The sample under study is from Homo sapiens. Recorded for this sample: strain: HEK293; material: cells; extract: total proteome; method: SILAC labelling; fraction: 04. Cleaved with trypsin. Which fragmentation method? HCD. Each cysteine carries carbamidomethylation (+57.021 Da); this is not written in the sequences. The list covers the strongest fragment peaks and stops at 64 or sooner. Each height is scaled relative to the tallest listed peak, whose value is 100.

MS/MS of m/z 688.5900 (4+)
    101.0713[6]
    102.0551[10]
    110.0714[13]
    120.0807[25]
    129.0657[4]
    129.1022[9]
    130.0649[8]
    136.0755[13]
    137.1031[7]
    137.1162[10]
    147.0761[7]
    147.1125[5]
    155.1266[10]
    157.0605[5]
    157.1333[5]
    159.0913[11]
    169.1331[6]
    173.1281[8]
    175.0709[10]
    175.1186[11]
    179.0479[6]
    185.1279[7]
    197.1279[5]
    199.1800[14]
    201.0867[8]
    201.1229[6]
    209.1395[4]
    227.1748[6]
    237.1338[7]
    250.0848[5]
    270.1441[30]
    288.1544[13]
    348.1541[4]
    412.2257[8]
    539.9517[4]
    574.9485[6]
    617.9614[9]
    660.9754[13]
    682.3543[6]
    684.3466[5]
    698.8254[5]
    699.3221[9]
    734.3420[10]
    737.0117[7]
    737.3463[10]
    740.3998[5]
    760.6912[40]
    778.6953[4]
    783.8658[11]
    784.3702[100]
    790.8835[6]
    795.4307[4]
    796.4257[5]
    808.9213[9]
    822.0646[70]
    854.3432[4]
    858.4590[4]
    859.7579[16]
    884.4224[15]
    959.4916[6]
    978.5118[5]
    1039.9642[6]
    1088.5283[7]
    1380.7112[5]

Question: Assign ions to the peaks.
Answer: y1 +R (175.12) | y5 (684.35) | y7 +AE (884.42) | y13^2 (783.87) | y14^3 +R (574.95) | y15^3 +E (617.96) | y16^3 +E (660.98) | y17^3 +D (699.32) | y18^3 +L (737.01) | y19^3 +A (760.69) | y20^3 +A (784.37) | y21^3 +L (822.06) | b2 +SS (175.07) | b3 +L (288.15) | y17-NH3^2 (1039.96) | b2-H2O (157.06) | b3-H2O (270.14) | a2 (147.08) | internal LA-CO (157.13) | internal SL-CO (173.13) | internal LA (185.13) | internal LL-CO (199.18) | internal AE (201.09) | internal SL (201.12) | internal LL (227.17) | Q immonium (101.07) | E immonium (102.06) | F immonium (120.08) | Y immonium (136.08) | y18^3 isotope (737.35)

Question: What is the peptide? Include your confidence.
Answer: SSLLAALDEERPGRQEDAEYQAFR (prob. 0.99)

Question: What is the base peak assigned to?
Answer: The ion observed at m/z 784.3702 is y20^3. It represents the last 20 residues (AALDEERPGRQEDAEYQAFR), charge 3+.

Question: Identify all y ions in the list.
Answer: y1, y5, y7, y13, y14, y15, y16, y17, y18, y19, y20 and y21.